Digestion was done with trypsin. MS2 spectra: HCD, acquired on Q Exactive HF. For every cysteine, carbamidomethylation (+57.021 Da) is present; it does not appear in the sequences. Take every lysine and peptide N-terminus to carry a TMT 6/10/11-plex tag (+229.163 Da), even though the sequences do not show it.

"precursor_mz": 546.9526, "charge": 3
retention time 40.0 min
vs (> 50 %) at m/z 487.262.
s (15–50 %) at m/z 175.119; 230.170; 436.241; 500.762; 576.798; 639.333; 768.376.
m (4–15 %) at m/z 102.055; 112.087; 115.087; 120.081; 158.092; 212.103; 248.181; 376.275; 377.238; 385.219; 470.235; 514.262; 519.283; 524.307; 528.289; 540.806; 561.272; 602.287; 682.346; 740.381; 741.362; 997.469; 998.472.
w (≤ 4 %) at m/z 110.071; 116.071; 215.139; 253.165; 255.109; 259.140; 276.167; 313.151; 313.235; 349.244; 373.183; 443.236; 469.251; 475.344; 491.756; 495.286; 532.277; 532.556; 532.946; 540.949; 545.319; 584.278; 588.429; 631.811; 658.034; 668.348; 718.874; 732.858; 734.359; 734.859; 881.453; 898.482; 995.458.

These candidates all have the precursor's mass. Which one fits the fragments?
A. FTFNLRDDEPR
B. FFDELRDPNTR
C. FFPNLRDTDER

Result: B, FFDELRDPNTR.

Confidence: 99%
Fragment annotation: 102.055 imm(E) | 112.087 imm(R-NH3) | 120.081 imm(F) | 158.092 y1-NH3 | 175.119 y1 | 212.103 int. PN | 230.170 intact tag | 259.140 y2-NH3 | 276.167 y2 | 313.151 int. PNT | 349.244 a1 | 373.183 y3-NH3 | 377.238 b1 | 385.219 int. LRD | 436.241 y7^2 | 469.251 y4-H2O | 470.235 y4-NH3 | 487.262 y4 | 491.756 y8-H2O^2 | 500.762 y8^2 | 514.262 int. DELR | 519.283 b6^2 | 524.307 b2 | 540.949 parent-H2O^3 | 576.798 b7^2 | 584.278 y5-H2O | 602.287 y5 | 631.811 y10^2 | 639.333 b3 | 682.346 b9^2 | 740.381 y6-H2O | 741.362 y6-NH3 | 768.376 b4 | 881.453 b5